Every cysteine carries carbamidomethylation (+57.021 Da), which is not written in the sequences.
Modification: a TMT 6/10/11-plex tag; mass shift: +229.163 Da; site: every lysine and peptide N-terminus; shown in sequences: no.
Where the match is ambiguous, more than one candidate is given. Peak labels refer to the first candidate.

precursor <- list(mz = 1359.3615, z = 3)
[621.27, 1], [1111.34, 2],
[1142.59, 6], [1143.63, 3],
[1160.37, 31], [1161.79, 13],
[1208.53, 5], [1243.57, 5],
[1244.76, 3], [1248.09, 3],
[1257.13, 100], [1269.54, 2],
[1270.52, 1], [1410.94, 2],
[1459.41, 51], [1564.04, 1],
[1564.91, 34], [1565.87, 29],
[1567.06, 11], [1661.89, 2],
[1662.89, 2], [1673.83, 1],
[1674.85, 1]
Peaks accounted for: y5 621.27; b9-H2O 1142.59; y22++ 1208.53; y11 1243.57; y11 isotope 1244.76; b13 1564.91; b13 isotope 1565.87; b14 1661.89; b14 isotope 1662.89
Proposed peptide: ALDEVTSSQPPPLPPPPPPAQETQEPSPILDSEETR
How sure: toss-up
Neutral mass: 4075.063 Da

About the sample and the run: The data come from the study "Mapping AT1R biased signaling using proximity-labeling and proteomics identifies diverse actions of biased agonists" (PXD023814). This one is from Homo sapiens. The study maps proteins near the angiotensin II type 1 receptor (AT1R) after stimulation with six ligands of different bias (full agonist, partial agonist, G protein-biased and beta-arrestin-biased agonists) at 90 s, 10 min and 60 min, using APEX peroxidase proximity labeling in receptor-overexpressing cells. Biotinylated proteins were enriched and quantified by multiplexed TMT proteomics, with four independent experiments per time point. Experimental condition: material: cells (streptavidin-enriched proximity-labeled proteins); genotype: doxycycline-inducible AT1R-APEX overexpression; extract: biotin-streptavidin enrichment; method: TMT multiplexed labeling, Orbitrap. The enzyme used for digestion was trypsin. How were the ions fragmented? By CID. The fragment scans are low resolution (about ±0.5 m/z).